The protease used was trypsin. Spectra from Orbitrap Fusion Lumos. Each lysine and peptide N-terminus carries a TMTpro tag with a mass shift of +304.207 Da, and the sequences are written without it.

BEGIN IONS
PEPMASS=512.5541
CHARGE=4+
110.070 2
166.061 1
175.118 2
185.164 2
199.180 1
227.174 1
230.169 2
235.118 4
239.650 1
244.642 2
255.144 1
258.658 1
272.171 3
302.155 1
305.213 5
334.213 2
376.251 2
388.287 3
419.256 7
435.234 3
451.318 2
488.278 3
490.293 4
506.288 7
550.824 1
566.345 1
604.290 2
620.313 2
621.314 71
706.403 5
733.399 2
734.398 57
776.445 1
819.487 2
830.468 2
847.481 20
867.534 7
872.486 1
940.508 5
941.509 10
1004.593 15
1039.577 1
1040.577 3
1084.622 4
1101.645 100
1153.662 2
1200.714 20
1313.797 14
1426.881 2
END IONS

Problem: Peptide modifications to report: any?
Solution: No, none to report.

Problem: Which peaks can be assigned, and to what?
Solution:
mz,ion
110.070,immonium H
175.118,y1
199.180,int II-CO
227.174,int II
235.118,int PH
255.144,y2-NH3
272.171,y2
305.213,cleaved tag
419.256,b1
435.234,y3
488.278,b2-H2O
506.288,b2
604.290,b3-NH3
621.314,b3
706.403,a4
734.398,b4
819.487,a5
847.481,b5
867.534,y4
1004.593,y5
1084.622,y6-NH3
1101.645,y6
1200.714,y7
1313.797,y8
1426.881,y9

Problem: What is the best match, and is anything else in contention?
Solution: NSDIIVPHKYPR (firm)